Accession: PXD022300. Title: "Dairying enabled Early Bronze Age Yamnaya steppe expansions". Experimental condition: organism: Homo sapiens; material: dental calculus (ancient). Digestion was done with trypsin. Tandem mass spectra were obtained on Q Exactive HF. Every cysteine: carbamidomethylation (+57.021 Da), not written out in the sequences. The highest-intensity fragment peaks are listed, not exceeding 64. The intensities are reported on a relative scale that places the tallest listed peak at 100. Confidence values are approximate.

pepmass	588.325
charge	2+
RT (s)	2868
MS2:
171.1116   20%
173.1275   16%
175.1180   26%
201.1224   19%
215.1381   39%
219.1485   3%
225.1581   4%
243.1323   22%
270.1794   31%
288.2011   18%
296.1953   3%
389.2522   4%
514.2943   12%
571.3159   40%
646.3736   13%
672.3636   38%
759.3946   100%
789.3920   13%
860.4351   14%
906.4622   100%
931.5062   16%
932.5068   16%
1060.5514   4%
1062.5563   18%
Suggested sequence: LGVFSTGPEIR
Confidence: confident
Alternative assignments: none
Molecular formula: C53H86N14O16 | Monoisotopic mass: 1174.6346 Da | Share of listed intensity explained: 79% | Bond coverage: 9 of 10 | Observed mass: 1174.635 Da | Residues whose order the peaks leave open: F4-S5
Peaks accounted for: 171.11 = b2 | 175.12 = y1 | 215.14 = internal EI-CO | 243.13 = internal EI | 270.18 = b3 | 288.20 = y2 | 514.29 = y4 | 571.32 = y5 | 672.36 = y6 | 759.39 = b8 | 906.46 = y8 | 1062.56 = y10